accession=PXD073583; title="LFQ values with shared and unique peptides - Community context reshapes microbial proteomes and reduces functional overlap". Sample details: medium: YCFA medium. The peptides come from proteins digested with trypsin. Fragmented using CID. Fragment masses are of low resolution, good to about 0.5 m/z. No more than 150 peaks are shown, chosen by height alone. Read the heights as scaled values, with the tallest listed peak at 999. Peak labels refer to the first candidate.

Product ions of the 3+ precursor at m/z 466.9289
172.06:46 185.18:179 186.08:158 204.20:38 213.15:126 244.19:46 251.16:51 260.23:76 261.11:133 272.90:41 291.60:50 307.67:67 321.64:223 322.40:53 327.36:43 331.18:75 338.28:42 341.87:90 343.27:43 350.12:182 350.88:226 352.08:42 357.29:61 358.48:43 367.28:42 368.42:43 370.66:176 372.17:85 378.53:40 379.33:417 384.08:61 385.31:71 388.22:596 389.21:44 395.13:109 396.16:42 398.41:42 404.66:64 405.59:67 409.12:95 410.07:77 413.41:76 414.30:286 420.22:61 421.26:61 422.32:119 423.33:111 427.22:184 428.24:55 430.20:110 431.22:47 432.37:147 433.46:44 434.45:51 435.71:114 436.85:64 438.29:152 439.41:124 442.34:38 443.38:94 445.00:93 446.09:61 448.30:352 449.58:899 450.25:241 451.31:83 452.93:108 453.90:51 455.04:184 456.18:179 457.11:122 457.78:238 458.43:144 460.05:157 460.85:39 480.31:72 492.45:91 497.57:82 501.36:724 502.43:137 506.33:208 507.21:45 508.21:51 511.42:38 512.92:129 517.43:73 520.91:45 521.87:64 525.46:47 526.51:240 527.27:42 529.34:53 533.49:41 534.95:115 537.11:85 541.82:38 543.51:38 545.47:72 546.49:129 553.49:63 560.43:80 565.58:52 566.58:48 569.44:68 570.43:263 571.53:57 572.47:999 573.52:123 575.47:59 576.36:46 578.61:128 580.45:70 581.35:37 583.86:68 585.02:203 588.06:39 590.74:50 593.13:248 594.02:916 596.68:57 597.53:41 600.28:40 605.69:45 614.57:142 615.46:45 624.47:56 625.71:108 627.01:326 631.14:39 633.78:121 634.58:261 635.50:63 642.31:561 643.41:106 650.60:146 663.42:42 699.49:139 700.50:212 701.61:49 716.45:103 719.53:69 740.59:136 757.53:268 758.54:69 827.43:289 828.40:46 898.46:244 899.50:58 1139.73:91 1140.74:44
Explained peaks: 260.23 -> y2, 331.18 -> y3, 388.22 -> y4, 501.36 -> y5, 572.47 -> y6, 700.50 -> y7, 350.88 -> y7^2, 757.53 -> y8, 379.33 -> y8^2, 594.02 -> y12^2, 650.60 -> y13^2, 213.15 -> b2, 385.31 -> b4, 642.31 -> b6, 350.12 -> b7^2, 827.43 -> b8, 414.30 -> b8^2, 898.46 -> b9, 449.58 -> b9^2, 506.33 -> b10^2, 534.95 -> b11^2, 570.43 -> b12^2, 627.01 -> b13^2, 438.29 -> b5-18, 185.18 -> a2, 389.21 -> y4 isotope, 502.43 -> y5 isotope, 573.52 -> y6 isotope, 643.41 -> b6 isotope, 701.61 -> y7 isotope, 758.54 -> y8 isotope, 828.40 -> b8 isotope, 899.50 -> b9 isotope
Match: VIGDAWGQAIGAIK - 99%
PTMs: none
Elemental formula: C64H103N17O18
Monoisotopic mass: 1397.7667 Da
Precursor mass error: -1.3 ppm
Matched intensity: 47%
Backbone bonds with an ion: 11 of 13
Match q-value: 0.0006
Source protein: Multiple sugar transport system substrate-binding protein (SAMN02745229_02958, A0A1M6AGV5)
Residues: 424-437
Measured neutral mass: 1397.765 Da